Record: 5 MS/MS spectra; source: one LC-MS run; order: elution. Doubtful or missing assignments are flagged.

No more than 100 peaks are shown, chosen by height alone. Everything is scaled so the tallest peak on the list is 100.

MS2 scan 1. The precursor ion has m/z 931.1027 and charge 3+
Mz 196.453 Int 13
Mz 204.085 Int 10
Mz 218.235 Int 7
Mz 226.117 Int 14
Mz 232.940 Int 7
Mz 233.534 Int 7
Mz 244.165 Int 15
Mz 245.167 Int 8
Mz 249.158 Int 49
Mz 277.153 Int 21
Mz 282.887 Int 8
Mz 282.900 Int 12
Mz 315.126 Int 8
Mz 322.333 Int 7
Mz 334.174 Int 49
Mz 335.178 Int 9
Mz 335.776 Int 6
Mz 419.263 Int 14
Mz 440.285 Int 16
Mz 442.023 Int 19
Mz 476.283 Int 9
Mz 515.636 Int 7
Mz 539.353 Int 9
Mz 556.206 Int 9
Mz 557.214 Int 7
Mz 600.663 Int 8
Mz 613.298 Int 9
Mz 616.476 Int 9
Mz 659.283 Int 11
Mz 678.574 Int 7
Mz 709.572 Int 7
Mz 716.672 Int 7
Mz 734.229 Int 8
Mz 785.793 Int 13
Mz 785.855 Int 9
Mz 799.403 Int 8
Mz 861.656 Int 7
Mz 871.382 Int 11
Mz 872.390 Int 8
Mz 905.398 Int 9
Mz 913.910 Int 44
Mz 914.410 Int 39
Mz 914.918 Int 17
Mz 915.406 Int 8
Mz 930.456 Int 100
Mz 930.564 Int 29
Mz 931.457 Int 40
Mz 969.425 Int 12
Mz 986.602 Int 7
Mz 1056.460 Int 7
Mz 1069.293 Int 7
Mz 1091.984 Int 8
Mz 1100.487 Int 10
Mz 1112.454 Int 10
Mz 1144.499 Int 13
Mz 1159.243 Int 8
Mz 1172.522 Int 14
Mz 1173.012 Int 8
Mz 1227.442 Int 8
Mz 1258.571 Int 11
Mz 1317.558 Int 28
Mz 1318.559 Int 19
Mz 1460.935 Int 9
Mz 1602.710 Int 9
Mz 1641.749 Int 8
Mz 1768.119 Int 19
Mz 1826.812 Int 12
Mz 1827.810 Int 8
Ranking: {"LYGLGSGSTQPQNGISSSGQEETNNKH via the M+1 peak": 0.90}
Modified residues: none | Explained intensity: 42% | Cleavages seen: 9 of 26 | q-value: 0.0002 | Organism: Sparus aurata | Order not shown by the fragments: L1-Y2, G5-S6, G7-Q10, P11-I15, G19-Q20, T23-H27
Ion assignments: 613.298 y5 | 871.382 y7 | 1056.460 y9 | 1317.558 y12 | 659.283 y12(2+) | 1826.812 y17 | 913.910 y17(2+) | 1100.487 y21(2+) | 1172.522 y23(2+) | 277.153 b2 | 334.174 b3 | 905.398 y17-17(2+) | 969.425 y18-17(2+) | 1091.984 y21-17(2+) | 249.158 a2 | 226.117 int. QP | 315.126 int. GQE | 335.178 b3+i | 872.390 y7+i | 914.410 y17(2+)+i | 914.918 y17(2+)+2i | 1318.559 y12+i | 1827.810 y17+i

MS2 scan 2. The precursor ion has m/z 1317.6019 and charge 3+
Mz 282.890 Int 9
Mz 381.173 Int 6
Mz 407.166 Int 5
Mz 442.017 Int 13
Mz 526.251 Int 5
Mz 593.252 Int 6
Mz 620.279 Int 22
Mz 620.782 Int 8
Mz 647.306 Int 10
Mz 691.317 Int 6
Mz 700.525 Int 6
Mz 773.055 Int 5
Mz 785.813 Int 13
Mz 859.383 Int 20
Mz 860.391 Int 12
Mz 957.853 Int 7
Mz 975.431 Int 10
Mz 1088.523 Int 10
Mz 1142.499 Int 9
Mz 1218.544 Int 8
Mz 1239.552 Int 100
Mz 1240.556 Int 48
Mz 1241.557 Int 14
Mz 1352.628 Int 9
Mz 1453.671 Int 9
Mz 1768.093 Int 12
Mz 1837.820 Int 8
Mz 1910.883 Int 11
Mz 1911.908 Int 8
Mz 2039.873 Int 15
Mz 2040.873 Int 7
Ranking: {"ATSREDLSDLEQC[+57.0215]SSSATTPSTATTLPGPEPDAQSEGR via the M+1 peak": 0.90}
Modified residues: carbamidomethylation on C13 | Explained intensity: 76% | Cleavages seen: 9 of 37 | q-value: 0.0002 | Organism: Sparus aurata | Order not shown by the fragments: A1-D9, E11-T19, P20-T24, G28-E30, P31-D32, A33-R38
Ion assignments: 647.306 y6 | 859.383 y8 | 1142.499 y11 | 1239.552 y12 | 620.279 y12(2+) | 1352.628 y13 | 1453.671 y14 | 1910.883 y19 | 975.431 b9 | 1088.523 b10 | 2039.873 b19 | 381.173 int. PGPE | 593.252 int. PGPEPD | 620.782 y12(2+)+i | 860.391 y8+i | 1240.556 y12+i | 1241.557 y12+2i | 2040.873 b19+i

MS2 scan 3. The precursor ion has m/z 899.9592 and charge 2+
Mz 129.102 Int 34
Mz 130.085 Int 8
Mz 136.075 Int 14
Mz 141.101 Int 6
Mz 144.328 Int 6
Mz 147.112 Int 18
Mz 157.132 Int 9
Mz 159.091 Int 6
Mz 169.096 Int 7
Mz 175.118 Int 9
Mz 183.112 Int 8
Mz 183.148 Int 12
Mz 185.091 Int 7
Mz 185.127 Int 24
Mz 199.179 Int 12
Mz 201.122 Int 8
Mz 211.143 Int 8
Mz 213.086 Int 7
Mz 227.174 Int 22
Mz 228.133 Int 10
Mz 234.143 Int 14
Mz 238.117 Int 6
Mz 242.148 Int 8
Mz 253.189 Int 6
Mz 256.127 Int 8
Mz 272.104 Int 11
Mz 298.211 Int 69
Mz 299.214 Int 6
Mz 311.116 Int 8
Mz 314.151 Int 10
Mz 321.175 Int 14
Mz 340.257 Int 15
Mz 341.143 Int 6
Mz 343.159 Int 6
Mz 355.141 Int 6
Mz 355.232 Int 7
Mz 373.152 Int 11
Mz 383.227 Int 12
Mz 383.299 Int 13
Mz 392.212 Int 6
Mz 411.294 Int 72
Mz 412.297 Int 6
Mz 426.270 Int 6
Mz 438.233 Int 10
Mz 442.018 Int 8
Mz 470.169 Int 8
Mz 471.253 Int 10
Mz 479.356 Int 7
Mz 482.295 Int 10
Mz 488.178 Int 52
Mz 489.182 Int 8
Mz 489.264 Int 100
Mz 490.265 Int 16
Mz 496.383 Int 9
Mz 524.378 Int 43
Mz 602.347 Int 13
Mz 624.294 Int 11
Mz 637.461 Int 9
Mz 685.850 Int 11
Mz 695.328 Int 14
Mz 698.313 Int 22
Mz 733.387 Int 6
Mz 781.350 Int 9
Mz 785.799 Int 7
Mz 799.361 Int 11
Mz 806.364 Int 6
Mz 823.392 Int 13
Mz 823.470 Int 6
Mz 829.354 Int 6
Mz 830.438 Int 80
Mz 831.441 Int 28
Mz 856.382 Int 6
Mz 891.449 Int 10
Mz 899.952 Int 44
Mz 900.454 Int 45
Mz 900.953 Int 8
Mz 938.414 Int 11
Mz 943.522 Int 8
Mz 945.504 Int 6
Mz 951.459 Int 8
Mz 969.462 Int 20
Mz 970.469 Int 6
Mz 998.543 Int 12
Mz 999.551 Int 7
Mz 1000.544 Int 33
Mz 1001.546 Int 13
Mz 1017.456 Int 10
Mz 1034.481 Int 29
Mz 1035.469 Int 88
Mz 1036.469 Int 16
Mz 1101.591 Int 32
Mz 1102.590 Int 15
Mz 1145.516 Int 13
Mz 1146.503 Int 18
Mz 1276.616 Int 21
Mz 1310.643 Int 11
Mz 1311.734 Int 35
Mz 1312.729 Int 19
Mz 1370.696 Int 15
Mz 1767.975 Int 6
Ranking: {"C[+39.9949]KTDPLTGLPMLPASSK": 0.75}
Ion assignments: 147.112 y1 | 234.143 y2 | 321.175 y3 | 392.212 y4 | 489.264 y5 | 602.347 y6 | 733.387 y7 | 830.438 y8 | 943.522 y9 | 1000.544 y10 | 1101.591 y11 | 1311.734 y13 | 272.104 b2 | 373.152 b3 | 488.178 b4 | 698.313 b6 | 799.361 b7 | 856.382 b8 | 969.462 b9 | 1310.643 b12 | 129.102 y1-18 | 130.085 y1-17 | 471.253 y5-18 | 355.141 b3-18 | 470.169 b4-18 | 781.350 b7-18 | 951.459 b9-18 | 899.952 p(2+) | 238.117 int. PAS-18 | 256.127 int. PAS | 343.159 int. PASS | 482.295 int. PLTGL | 489.182 b4+i | 490.265 y5+i | 831.441 y8+i | 900.454 p(2+)+i | 900.953 p(2+)+2i | 970.469 b9+i | 1001.546 y10+i | 1102.590 y11+i | 1312.729 y13+i

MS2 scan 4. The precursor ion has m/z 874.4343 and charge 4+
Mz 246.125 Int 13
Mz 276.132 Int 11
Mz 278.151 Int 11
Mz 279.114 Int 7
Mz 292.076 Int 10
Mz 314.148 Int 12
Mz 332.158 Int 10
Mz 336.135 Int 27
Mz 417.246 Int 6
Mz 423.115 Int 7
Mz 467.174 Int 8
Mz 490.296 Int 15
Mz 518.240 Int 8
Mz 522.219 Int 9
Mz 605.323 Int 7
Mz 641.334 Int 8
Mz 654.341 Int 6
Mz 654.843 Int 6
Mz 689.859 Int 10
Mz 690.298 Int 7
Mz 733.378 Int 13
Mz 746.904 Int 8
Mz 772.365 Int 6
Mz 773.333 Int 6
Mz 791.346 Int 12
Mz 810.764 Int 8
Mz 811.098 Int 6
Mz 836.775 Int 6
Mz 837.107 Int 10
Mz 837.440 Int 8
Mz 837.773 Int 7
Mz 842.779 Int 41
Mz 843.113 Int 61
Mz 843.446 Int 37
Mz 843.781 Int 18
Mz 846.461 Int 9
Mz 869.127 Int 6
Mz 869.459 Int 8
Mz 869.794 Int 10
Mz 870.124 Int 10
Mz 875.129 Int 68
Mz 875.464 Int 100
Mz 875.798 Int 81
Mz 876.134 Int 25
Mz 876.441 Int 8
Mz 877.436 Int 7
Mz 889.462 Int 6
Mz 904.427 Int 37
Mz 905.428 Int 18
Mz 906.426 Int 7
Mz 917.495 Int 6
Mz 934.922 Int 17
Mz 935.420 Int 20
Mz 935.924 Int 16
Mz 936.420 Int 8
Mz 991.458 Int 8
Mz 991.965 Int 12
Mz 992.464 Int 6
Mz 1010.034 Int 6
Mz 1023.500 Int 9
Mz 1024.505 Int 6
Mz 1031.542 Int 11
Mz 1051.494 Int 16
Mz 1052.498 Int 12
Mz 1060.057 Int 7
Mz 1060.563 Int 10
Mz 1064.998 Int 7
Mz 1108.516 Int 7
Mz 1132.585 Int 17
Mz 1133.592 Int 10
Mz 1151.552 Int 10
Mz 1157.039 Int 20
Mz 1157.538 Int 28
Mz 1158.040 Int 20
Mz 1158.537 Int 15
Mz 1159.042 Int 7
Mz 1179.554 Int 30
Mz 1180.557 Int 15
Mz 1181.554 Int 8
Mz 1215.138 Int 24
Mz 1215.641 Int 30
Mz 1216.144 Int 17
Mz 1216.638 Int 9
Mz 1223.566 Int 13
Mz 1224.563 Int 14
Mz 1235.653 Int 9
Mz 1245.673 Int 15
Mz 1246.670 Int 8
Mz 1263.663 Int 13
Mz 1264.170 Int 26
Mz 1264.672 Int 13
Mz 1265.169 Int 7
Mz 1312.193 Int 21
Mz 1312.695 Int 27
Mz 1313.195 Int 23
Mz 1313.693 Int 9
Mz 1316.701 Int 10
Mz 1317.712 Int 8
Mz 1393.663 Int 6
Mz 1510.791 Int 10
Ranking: {"GMFMMC[+57.0215]IPPPNVTGSLHLGHALTNAIQDTLTR via the M+1 peak": 0.99}
Modified residues: carbamidomethylation on C6 | Explained intensity: 39% | Cleavages seen: 16 of 31 | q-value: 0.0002 | Organism: Sparus aurata | Order not shown by the fragments: G1-F3, M5-I7, P10-V12, T13-L18, G19-H20, T29-R32
Ion assignments: 490.296 y4 | 605.323 y5 | 733.378 y6 | 846.461 y7 | 917.495 y8 | 1031.542 y9 | 1132.585 y10 | 1245.673 y11 | 1316.701 y12 | 1510.791 y14 | 1060.057 y20(2+) | 1215.138 y23(2+) | 1263.663 y24(2+) | 842.779 y24(3+) | 1312.193 y25(2+) | 336.135 b3 | 467.174 b4 | 1223.566 b23-17(2+) | 423.115 int. MMC[+57.0215] | 843.113 y24(3+)+i | 843.446 y24(3+)+2i | 843.781 y24(3+)+3i | 1060.563 y20(2+)+i | 1133.592 y10+i | 1215.641 y23(2+)+i | 1216.144 y23(2+)+2i | 1216.638 y23(2+)+3i | 1246.670 y11+i | 1264.170 y24(2+)+i | 1264.672 y24(2+)+2i | 1265.169 y24(2+)+3i | 1312.695 y25(2+)+i | 1313.195 y25(2+)+2i | 1313.693 y25(2+)+3i | 1317.712 y12+i

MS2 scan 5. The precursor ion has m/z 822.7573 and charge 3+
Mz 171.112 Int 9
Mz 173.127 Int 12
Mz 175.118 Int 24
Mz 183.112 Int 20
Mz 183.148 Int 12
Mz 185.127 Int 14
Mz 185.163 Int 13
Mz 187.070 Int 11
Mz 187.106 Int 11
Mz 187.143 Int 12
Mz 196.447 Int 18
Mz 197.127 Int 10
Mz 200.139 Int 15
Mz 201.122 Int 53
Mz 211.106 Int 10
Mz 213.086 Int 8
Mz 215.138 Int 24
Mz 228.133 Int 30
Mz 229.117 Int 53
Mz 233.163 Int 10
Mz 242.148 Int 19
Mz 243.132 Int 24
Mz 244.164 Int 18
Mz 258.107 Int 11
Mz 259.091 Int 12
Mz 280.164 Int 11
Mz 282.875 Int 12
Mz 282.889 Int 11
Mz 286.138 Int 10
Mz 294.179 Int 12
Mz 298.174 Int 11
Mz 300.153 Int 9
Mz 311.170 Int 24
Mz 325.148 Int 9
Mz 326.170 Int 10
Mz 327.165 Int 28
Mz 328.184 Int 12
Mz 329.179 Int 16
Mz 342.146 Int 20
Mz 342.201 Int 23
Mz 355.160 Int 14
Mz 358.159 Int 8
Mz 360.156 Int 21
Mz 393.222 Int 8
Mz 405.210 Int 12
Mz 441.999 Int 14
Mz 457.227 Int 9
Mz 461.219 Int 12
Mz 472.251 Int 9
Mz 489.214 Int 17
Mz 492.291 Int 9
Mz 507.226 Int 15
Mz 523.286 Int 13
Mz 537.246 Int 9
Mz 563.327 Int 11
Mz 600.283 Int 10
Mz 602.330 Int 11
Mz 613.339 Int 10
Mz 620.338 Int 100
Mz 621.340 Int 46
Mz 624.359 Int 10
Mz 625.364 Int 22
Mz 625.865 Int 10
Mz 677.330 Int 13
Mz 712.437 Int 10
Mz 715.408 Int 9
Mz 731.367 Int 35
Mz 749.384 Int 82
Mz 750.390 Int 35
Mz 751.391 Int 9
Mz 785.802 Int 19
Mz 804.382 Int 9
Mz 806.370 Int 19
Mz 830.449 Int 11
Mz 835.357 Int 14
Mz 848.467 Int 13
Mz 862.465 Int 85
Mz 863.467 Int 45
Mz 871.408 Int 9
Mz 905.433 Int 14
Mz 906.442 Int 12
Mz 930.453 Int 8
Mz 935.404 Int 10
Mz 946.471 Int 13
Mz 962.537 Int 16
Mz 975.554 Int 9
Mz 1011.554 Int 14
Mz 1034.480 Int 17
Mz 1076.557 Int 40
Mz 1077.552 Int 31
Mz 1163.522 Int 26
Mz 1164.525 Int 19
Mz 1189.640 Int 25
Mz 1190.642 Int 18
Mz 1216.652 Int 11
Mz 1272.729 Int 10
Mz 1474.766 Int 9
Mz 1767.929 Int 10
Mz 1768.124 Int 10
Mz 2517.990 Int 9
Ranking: {"EVMFLGEVEEILDVIEPTQFK via the M+1 peak": 0.99}
Modified residues: none | Explained intensity: 60% | Cleavages seen: 15 of 20 | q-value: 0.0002 | Organism: Sparus aurata | Order not shown by the fragments: E1-V2, L5-G6, D13-V14, T18-Q19, F20-K21
Ion assignments: 294.179 y2 | 523.286 y4 | 620.338 y5 | 749.384 y6 | 862.465 y7 | 1076.557 y9 | 1189.640 y10 | 830.449 y14(2+) | 229.117 b2 | 360.156 b3 | 507.226 b4 | 677.330 b6 | 806.370 b7 | 905.433 b8 | 1034.480 b9 | 1163.522 b10 | 405.210 y3-17 | 602.330 y5-18 | 731.367 y6-18 | 211.106 b2-18 | 342.146 b3-18 | 489.214 b4-18 | 201.122 a2 | 171.112 int. LG | 187.070 int. GE | 215.138 int. EI-28 | 243.132 int. EI | 259.091 int. EE | 286.138 int. GEV | 300.153 int. LGE | 327.165 int. PTQ | 328.184 int. LDV | 342.201 int. ILD | 358.159 int. EVE | 457.227 int. DVIE | 621.340 y5+i | 750.390 y6+i | 751.391 y6+2i | 863.467 y7+i | 906.442 b8+i | 1077.552 y9+i | 1164.525 b10+i | 1190.642 y10+i

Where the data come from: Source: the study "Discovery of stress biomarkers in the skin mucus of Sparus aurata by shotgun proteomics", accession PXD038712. Sample: Sparus aurata. Sample conditions: material: skin mucus; treatment: hypoxia. Peptides were generated by digestion with trypsin. The data come from Q Exactive.